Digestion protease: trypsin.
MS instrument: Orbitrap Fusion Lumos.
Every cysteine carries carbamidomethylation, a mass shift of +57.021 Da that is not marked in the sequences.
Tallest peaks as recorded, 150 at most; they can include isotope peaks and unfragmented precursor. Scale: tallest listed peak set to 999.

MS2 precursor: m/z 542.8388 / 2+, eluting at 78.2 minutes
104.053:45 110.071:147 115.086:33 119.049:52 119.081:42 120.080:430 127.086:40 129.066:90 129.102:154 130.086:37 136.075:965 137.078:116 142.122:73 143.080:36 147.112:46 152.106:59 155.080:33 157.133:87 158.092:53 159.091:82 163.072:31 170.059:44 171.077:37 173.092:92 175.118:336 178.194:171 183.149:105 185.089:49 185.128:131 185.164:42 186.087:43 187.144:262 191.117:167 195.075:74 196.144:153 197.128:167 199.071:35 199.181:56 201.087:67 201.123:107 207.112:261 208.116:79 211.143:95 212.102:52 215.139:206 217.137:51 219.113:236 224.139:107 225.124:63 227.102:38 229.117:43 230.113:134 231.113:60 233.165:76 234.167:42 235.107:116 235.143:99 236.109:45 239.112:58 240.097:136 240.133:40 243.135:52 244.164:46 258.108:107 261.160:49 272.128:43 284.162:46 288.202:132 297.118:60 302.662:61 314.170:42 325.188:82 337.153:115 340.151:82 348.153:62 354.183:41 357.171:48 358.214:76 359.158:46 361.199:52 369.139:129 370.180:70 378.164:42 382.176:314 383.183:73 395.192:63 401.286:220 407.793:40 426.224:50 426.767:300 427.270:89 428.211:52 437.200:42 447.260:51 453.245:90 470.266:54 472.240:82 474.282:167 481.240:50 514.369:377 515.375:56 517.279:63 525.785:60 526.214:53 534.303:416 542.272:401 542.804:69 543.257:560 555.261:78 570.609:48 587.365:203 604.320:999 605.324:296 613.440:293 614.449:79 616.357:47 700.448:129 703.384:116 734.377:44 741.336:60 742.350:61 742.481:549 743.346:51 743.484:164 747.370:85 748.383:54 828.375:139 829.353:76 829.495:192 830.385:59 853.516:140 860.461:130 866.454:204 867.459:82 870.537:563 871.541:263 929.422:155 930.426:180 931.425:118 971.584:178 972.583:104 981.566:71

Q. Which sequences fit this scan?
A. LTQEVLLLR
Reliability: 99%
Next best: n/a

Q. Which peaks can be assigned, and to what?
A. 158.09: y1-NH3+ | 175.12: y1+ | 187.14: a2+ | 197.13: b2-H2O+ | 215.14: b2+ | 288.20: y2+ | 325.19: b3-H2O+ | 359.16: TQE internal | 401.29: y3+ | 426.77: y7-H2O++ | 427.27: y7-H2O++ isotope | 472.24: b4+ | 514.37: y4+ | 515.38: y4+ isotope | 613.44: y5+ | 742.48: y6+ | 743.48: y6+ isotope | 853.52: y7-NH3+ | 870.54: y7+ | 871.54: y7+ isotope | 971.58: y8+ | 972.58: y8+ isotope
Another precursor seems to contribute: YAAEFLTSWENHR (3+), giving 235.11: b2+ | 555.26: y4+ | 741.34: y5+ | 828.38: y6+ | 929.42: y7+